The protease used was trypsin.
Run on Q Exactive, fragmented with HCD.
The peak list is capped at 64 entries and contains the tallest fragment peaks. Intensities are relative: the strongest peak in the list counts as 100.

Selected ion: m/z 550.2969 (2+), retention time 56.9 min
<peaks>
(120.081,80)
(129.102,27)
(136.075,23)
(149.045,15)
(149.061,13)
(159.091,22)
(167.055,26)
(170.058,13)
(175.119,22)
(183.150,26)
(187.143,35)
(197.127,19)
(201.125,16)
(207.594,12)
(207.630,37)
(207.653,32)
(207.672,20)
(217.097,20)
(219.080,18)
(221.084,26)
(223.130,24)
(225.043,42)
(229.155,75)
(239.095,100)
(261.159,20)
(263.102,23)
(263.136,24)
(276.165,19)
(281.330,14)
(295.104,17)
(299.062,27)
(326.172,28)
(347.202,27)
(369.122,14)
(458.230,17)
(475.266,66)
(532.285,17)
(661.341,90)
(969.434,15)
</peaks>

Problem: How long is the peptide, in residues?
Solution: A total of 9 residues.

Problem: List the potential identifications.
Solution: (-17.03)-QLTLWQATR
Estimated confidence: 99%
Also possible: none

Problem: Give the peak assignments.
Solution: 175.119 is y1 | 276.165 is y2 | 347.202 is y3 | 475.266 is y4 | 661.341 is y5 | 326.172 is b3 | 458.230 is y4-NH3 | 197.127 is a2 | 159.091 is imm W